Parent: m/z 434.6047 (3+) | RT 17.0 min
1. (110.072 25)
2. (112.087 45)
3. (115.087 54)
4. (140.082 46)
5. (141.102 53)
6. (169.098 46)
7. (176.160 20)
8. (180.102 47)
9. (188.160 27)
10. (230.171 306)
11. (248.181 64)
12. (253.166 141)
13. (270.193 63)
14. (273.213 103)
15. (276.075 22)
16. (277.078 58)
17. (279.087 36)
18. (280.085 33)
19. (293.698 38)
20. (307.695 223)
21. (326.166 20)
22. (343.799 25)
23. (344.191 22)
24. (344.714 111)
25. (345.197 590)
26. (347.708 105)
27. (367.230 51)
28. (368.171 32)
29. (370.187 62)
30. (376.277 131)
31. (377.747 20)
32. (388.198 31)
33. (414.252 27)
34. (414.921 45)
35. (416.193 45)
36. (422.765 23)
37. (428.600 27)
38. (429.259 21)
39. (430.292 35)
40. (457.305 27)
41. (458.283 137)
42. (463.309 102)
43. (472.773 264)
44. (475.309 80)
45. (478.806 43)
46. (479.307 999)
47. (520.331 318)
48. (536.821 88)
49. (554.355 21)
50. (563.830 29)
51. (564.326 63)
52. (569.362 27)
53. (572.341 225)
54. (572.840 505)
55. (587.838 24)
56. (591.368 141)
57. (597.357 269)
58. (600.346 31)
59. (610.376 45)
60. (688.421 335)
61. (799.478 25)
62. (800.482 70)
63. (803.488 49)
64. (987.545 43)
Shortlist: {"[TMT6plex]-DLRPAGSK[TMT6plex]": "very strong, 99%"}
Mods: a TMT 6/10/11-plex tag on the N-terminus and a TMT 6/10/11-plex tag on K8
Chemical formula: C51[13C]8H102N14[15N]2O16
Calculated mass: 1300.7869 Da
Matched intensity: 60%
Bond coverage: 7 of 7
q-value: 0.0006
Protein: Very-long-chain enoyl-CoA reductase (Tecr, Q9CY27)
Residues: 217-224
Taxon: Mus musculus
Precursor neutral mass: 1300.792 Da
Identified fragments: 112.087 [R-NH3 immonium], 141.102 [internal-PA-CO], 169.098 [internal-PA], 230.171 [whole tag], 270.193 [internal-LR], 307.695 [b3++], 344.714 [y5++], 345.197 [b1], 347.708 [b4-NH3++], 376.277 [y1], 414.252 [y6-NH3++], 422.765 [y6++], 428.600 [parent-H2O+++], 430.292 [a2], 458.283 [b2], 463.309 [y2], 479.307 [y7++], 520.331 [y3], 591.368 [y4], 597.357 [b3-NH3], 688.421 [y5]

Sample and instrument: Taxon: Mus musculus. Conditions of this sample: material: brain; tmt mix: wobbler and wild type; fraction: 12. Digestion was done with trypsin. Spectra were acquired on Q Exactive.